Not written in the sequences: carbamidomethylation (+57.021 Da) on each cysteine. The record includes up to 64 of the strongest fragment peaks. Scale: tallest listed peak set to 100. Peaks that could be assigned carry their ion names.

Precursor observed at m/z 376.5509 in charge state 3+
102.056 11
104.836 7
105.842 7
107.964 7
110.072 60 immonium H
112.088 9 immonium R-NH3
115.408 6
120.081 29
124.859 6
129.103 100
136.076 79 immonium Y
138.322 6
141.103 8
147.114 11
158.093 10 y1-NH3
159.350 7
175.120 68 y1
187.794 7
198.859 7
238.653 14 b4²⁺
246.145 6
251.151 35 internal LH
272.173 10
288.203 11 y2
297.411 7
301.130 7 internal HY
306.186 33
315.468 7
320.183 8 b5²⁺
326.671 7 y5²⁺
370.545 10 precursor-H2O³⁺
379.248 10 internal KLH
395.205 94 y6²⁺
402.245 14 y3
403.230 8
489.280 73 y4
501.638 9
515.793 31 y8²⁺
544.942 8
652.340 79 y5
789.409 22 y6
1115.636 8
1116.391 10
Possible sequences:
* PKLHYSNIR [near certain]
Mods: none
Molecular formula: C51H82N16O13
Error: +5.4 ppm
Explained intensity: 66%
Bond coverage: 7 of 8
From protein: Glutathione S-transferase A2 (GSTA2, P09210)
Position in protein: 5-13
Protein's organism: Homo sapiens
Measured neutral mass: 1126.631 Da

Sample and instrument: Material from Homo sapiens was analysed. Sample conditions: method: Q Exactive, LC-MS/MS. Peptides were generated by digestion with trypsin. The fragments were produced by HCD.